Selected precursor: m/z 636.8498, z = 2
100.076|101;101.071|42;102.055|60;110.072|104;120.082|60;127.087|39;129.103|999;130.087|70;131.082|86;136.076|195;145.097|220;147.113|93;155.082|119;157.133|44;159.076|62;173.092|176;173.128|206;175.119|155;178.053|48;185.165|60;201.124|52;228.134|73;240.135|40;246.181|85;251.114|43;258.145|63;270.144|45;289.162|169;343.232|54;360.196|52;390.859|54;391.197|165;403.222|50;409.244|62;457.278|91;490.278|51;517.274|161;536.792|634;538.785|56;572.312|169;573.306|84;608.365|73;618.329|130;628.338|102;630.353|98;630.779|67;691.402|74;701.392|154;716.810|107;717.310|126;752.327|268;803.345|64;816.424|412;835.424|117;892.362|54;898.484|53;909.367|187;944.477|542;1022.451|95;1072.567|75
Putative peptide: SLKQDALNVER
Assignment confidence: 99%
Modifications: none
Molecular formula: C53H93N17O19
Mass error: +1.3 ppm
Bonds covered: 8 of 10
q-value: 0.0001
Organism: Saccharomyces cerevisiae
Measured neutral mass: 1271.685 Da
Fragment ions: imm Q 101.071, imm E 102.055, a(2) 173.128, y(1) 175.119, b(2) 201.124, y(3) 403.222, b(4) 457.278, y(4) 517.274, y(9)^2 536.792, b(5) 572.312, prec-NH3^2 628.338, y(5) 630.353, y(6) 701.392, y(7) 816.424, y(8) 944.477, y(9) 1072.567

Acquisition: The sample was taken from Saccharomyces cerevisiae. Sample conditions: treatment: anti-FLAG pull-down (bait Xrn1-FLAG); extract: SDS-PAGE in-gel tryptic digest. Cleaved with trypsin. Which instrument and fragmentation? Q Exactive and HCD.